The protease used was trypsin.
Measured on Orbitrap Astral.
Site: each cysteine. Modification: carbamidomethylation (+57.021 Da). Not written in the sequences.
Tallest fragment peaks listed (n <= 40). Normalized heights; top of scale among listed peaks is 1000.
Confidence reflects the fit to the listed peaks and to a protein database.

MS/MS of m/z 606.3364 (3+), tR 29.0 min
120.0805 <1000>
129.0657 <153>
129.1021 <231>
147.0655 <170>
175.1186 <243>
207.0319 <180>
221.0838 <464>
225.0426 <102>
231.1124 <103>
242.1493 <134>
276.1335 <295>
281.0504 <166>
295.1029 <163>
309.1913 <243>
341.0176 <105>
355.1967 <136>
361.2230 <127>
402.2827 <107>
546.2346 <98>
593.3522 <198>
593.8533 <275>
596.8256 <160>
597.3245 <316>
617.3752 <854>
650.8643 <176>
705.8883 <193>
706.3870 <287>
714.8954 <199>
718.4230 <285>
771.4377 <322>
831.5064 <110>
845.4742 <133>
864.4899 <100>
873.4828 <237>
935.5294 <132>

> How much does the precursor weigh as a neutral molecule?
From (m/z − 1.00728) × 3 we get 1815.987 Da.

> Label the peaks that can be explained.
- 175.12: y1 +R
- 617.38: y5
- 309.19: y5^2+
- 718.42: y6 +T
- 831.51: y7 +I
- 593.35: y10^2+ +PEK
- 650.86: y11^2+ +D
- 714.90: y12^2+ +Q
- 771.44: y13^2+ +L
- 873.48: y15^2+ +GF
- 129.07: b2 +AG
- 276.13: b3 +F
- 705.89: y12-18^2+
- 706.39: y12-17^2+
- 242.15: internal LQ
- 355.20: internal PEK
- 120.08: imm F
- 593.85: y10^2+ isotope

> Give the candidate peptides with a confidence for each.
AGFLQDPEKITPVFVR - high

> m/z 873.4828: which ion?
The peak at m/z 873.4828 is y15^2+: the last 15 residues (GFLQDPEKITPVFVR), charge 2+.